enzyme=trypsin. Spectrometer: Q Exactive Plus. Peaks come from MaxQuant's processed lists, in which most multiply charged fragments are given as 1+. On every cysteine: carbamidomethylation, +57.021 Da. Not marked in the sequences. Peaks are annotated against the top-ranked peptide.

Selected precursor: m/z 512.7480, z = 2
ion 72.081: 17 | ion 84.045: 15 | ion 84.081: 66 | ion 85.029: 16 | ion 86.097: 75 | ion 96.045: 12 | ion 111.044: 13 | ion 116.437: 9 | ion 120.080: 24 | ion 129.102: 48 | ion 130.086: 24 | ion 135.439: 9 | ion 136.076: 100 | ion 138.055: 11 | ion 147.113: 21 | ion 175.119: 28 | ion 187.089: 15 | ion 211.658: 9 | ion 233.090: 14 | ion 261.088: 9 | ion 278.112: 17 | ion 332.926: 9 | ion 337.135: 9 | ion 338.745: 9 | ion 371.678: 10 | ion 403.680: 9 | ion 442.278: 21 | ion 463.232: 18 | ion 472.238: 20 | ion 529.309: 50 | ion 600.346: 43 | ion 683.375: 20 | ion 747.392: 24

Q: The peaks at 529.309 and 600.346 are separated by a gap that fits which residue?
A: Peak-to-peak difference 71.037; matches alanine (A), residue mass 71.037.

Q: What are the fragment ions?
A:
y1 +R: 175.119
y4 +GPI: 442.278
y5 +S: 529.309
y6 +A: 600.346
b2 +YN: 278.112
b2-NH3: 261.088
Imm-L/I: 86.097
Imm-Y: 136.076

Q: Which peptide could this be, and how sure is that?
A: YNM(ox)ASGPIR, probability 99%

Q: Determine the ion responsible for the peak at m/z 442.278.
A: The signal at m/z 442.278 is annotated y4: the last 4 residues (GPIR), charge 1+.